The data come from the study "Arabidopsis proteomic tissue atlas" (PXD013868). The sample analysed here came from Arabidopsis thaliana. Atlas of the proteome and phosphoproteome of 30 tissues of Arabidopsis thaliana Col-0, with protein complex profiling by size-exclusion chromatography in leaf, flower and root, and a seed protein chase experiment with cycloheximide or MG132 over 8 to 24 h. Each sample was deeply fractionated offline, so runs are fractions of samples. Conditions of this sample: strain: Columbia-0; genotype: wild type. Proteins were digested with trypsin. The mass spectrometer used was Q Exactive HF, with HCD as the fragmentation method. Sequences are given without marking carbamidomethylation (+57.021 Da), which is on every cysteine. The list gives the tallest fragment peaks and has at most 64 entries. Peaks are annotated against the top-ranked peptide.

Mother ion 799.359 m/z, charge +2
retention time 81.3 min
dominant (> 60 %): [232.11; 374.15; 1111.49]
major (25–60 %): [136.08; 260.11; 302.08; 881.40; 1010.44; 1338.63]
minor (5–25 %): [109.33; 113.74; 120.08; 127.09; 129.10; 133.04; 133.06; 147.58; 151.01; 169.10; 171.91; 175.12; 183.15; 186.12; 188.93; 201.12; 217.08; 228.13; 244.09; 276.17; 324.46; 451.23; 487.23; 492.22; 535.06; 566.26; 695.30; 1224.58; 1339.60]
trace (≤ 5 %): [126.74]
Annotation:
y1 175.12
y3 451.23
y4 566.26
y5 695.30
y7 881.40
y8 1010.44
y9 1111.49
y10 1224.58
y11 1338.63
b2 260.11
b3 374.15
b4 487.23
a1 133.04
a2 232.11
internal ES 217.08
internal NL 228.13
F immonium 120.08
Suggested sequence: CVNLTESVEDFER - firm
Modified residues: only the fixed ones
Formula: C66H104N18O26S
Matched intensity: 72%
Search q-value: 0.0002
Neutral mass: 1596.703 Da
Stretches of unproven order: C1-V2, S7-V8, F11-E12